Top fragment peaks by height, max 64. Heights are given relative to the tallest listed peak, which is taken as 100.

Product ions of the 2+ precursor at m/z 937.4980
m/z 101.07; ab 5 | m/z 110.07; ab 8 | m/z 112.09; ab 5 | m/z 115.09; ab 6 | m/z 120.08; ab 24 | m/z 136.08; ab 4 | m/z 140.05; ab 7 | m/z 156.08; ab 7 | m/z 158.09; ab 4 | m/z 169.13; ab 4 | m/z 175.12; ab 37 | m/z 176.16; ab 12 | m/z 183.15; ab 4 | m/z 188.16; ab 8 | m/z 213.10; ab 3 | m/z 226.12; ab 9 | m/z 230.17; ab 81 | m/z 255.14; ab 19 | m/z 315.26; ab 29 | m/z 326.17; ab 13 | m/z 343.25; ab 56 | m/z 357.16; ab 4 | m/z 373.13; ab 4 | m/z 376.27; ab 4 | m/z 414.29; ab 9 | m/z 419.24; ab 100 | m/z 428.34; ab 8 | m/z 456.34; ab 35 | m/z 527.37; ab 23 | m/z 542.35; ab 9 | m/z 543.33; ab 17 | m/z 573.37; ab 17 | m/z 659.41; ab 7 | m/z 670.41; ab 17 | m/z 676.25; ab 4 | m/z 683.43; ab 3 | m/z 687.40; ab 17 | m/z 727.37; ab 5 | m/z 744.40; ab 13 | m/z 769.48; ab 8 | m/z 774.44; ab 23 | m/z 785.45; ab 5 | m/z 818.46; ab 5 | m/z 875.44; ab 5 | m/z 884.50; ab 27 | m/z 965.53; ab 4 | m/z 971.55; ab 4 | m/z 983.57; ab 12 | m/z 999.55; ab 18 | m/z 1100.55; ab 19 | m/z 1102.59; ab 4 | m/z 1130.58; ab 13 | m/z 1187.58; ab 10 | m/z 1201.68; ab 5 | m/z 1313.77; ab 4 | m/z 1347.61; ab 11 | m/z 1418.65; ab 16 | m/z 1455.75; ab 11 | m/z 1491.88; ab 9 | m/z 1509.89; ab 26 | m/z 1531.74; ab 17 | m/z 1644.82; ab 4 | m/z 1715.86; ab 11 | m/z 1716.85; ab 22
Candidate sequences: {"[TMT6plex]-LLAC[Carbamidomethyl]SPQMPLDFPR": "99%"}
Monoisotopic mass: 1872.9793 Da; Backbone bonds with an ion: 9 of 13; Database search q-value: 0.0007; Protein's organism: Nematostella vectensis; Precursor neutral mass: 1872.981 Da
Marked peaks: 419.24 y3, 230.17 intact tag, 343.25 b1, 175.12 y1, 456.34 b2, 315.26 a1, 120.08 F immonium, 774.44 b5, 527.37 b3, 255.14 y2-NH3, 1100.55 y9, 999.55 b7, 687.40 b4, 1531.74 y13, 1418.65 y12, 744.40 y6, 1130.58 b8, 326.17 internal PLD, 1347.61 y11, 1455.75 b11, 1187.58 y10, 226.12 internal PQ, 428.34 a2, 659.41 a4, 112.09 R-NH3 immonium, 875.44 y7, 727.37 y6-NH3, 101.07 Q immonium, 1102.59 a8, 971.55 a7, 158.09 y1-NH3, 357.16 internal PQM

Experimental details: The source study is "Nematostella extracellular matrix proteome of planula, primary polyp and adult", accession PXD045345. Organism of origin: Nematostella vectensis. Recorded for this sample: material: decellularized mesoglea (extracellular matrix). The digest was prepared with trypsin. Acquired on Q Exactive.